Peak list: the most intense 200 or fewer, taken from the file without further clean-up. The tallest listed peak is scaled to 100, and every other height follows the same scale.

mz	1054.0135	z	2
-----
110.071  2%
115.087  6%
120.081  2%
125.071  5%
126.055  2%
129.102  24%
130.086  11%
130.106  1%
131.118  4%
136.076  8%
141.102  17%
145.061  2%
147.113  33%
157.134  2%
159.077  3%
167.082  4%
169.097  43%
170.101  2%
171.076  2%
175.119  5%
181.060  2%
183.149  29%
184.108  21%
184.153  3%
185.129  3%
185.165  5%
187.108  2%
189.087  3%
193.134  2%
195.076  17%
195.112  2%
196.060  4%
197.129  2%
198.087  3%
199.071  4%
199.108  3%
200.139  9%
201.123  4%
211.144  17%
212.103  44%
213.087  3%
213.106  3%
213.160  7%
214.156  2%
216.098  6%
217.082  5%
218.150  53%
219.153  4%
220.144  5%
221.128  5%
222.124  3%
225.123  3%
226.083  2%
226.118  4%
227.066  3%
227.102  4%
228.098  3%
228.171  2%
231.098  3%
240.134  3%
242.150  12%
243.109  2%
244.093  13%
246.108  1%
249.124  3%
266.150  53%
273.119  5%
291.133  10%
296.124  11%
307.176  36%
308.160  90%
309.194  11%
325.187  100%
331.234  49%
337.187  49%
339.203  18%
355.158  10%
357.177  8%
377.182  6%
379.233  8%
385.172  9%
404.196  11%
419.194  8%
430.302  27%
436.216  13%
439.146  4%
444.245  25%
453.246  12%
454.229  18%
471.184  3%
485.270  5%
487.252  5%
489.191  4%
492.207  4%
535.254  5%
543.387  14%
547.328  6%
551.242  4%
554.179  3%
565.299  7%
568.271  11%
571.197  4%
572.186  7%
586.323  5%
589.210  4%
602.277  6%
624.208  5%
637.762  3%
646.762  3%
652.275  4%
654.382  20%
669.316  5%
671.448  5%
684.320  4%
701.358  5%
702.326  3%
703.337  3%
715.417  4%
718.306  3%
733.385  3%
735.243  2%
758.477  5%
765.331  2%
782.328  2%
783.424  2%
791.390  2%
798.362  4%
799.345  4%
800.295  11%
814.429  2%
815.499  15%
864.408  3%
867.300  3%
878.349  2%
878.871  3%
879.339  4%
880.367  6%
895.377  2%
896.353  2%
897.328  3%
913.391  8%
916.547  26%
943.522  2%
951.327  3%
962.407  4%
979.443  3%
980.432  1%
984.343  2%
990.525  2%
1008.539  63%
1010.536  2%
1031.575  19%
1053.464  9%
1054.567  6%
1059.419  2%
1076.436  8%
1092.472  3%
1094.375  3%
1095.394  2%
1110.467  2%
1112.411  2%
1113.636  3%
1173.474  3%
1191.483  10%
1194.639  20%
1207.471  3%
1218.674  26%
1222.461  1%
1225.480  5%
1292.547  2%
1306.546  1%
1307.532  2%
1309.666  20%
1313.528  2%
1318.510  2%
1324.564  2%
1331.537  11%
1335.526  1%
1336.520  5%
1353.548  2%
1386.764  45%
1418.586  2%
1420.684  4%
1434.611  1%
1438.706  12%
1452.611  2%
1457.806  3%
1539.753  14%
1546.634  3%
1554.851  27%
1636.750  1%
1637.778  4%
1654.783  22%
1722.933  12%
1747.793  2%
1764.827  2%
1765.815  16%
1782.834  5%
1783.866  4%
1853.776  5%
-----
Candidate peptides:
- NPIQDTEDYDTGSQLVIAK (0.99)
Chemical formula: C90H143N23O35
Calculated mass: 2106.0117 Da
Mass error: +0.4 ppm
Explained intensity: 55%
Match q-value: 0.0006
Neutral mass: 2106.012 Da
Interpreted peaks: y1-18 (129.102); y1-17 (130.086); y1-18 isotope (130.106); immonium Y (136.076); internal GS (145.061); y1 (147.113); internal IA-28 (157.134); internal TG (159.077); internal PI-28 (183.149); a2 (184.108); internal PI-28 isotope (184.153); internal IA (185.129); internal LV-28 (185.165); internal DT-28 (189.087); b2-17 (195.076); internal SQ-18 (198.087); internal DT-18 (199.071); y2-18 (200.139); y2-17 (201.123); internal PI (211.144); b2 (212.103); internal TE-18 (213.087); b2 isotope (213.106); internal LV (213.160); internal IQ-28 (214.156); internal SQ (216.098); internal DT (217.082); y2 (218.150); y2 isotope (219.153); internal TGS-18 (228.098); internal TE (231.098); internal IQ (242.150); internal QD (244.093); internal TGS (246.108); internal GSQ (273.119); b3-18 (307.176); b3-17 (308.160); b3 (325.187); y3 (331.234); internal PIQ (339.203); internal IQD (357.177); y4 (430.302); b4-17 (436.216); b4 (453.246); internal PIQD (454.229); y5 (543.387); b5-17 (551.242); b5 (568.271); b6 (669.316); y6 (671.448); internal PIQDTE (684.320); y7 (758.477); b7 (798.362); y8 (815.499); b8-18 (895.377); b8 (913.391); y9 (916.547); y10 (1031.575); b9-17 (1059.419); b10-18 (1173.474); b10 (1191.483); y11 (1194.639); y12 (1309.666); b12-18 (1331.537); y13-18 (1420.684); y13 (1438.706); y14 (1539.753); b14-18 (1546.634); y15 (1654.783); y16-18 (1764.827); y16-17 (1765.815); y16 (1782.834); y16 isotope (1783.866)

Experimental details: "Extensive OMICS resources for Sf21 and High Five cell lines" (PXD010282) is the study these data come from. Organisms in this study: Spodoptera frugiperda and Trichoplusia ni. Sample conditions: strain: Sf21; material: cells; extract: tryptic peptides, high pH reversed-phase prefractionated; method: MaxQuant Andromeda peak list, HCD FTMS. The digest was prepared with trypsin. Fragment peaks have been charge-reduced to 1+ wherever their charge could be determined.